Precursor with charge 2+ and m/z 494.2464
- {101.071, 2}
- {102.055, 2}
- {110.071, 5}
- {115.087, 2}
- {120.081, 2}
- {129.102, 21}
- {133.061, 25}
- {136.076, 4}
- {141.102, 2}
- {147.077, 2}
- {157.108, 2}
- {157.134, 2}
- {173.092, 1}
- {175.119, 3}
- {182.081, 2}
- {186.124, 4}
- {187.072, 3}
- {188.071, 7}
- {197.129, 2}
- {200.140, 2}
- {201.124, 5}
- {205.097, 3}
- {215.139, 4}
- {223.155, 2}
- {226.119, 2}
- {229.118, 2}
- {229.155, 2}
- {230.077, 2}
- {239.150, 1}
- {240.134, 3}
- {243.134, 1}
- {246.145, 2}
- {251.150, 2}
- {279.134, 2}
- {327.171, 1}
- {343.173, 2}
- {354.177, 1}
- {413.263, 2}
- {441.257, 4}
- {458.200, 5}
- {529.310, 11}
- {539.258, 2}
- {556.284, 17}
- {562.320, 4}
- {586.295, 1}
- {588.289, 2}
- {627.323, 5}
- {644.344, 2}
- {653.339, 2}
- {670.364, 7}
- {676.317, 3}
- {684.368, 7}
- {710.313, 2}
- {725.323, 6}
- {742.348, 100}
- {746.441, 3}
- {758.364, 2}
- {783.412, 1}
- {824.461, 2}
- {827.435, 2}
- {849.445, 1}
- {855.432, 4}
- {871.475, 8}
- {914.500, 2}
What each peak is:
101.071 → immonium Q
133.061 → y1
187.072 → int. DA
229.118 → y2-NH3
246.145 → y2
413.263 → a4
441.257 → b4
539.258 → b5-NH3
556.284 → b5
627.323 → b6
725.323 → b7-NH3
742.348 → b7
827.435 → a8
855.432 → b8
Peptide matches:
  RQGVDADIN (0.99)
Chemical formula: C39H66N14O16 | Calculated mass: 986.4781 Da | Error: +0.1 ppm | Matched intensity: 51% | Backbone bonds with an ion: 5 of 8 | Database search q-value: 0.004 | Taxon: Homo sapiens | Measured neutral mass: 986.478 Da | Cleavage: one end was not made by the enzyme | Stretches of unproven order: R1-V4

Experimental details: Sampled organism(s): Caenorhabditis elegans. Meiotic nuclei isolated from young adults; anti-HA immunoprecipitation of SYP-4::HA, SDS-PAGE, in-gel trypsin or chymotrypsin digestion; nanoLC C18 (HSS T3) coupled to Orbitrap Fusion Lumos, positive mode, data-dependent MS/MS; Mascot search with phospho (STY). Conditions of this sample: strain: syp-4::ha(ie29); gfp::cosa-1(meIs8); genotype: HA-tagged SYP-4, GFP-tagged COSA-1; material: meiotic nuclei from germline; time: young adult (48 hours after L1); medium: peptone-enriched nematode growth medium with E. coli OP50; treatment: bait: anti-HA antibody (SYP-4::HA); extract: anti-HA immunoprecipitation, in-gel digestion. Proteins were digested with chymotrypsin.